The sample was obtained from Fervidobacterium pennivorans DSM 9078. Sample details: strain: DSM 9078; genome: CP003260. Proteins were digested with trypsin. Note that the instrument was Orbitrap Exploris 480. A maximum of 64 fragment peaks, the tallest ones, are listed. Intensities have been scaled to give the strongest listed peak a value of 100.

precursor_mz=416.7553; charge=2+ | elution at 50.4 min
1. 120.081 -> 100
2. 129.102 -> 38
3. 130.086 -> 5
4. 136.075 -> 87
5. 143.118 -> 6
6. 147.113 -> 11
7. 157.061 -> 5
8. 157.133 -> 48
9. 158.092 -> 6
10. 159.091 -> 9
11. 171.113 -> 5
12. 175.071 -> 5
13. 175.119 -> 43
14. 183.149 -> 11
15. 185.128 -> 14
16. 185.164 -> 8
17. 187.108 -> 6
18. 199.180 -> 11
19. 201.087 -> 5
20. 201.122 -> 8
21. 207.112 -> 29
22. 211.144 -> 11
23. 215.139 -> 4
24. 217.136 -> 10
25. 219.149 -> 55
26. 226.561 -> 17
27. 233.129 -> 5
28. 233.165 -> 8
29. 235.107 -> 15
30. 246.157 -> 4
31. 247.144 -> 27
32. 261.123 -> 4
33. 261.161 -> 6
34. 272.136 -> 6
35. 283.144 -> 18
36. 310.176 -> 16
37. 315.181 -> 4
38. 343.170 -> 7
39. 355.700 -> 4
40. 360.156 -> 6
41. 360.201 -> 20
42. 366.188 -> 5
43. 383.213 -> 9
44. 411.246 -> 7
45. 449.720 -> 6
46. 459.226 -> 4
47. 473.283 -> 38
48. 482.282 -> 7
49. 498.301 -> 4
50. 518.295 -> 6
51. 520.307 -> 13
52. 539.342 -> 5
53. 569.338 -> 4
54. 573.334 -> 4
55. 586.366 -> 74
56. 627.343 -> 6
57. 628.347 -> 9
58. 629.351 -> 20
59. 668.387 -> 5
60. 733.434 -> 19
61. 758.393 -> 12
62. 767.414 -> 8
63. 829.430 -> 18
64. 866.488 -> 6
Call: VFLIANR 0.99
Chemical formula: C39H65N11O9
Calculated mass: 831.4967 Da
Cleavages seen: 5 of 6
Protein's organism: Fervidobacterium pennivorans
Neutral mass: 831.496 Da
What each peak is: 120.081 = immonium F, 157.133 = int(IA-CO), 158.092 = y1-NH3, 175.119 = y1, 185.128 = int(IA), 219.149 = a2, 233.165 = int(FL-CO), 247.144 = b2, 261.161 = int(FL), 272.136 = y2-NH3, 343.170 = y3-NH3, 360.201 = y3, 473.283 = y4, 569.338 = y5-NH3, 586.366 = y5, 733.434 = y6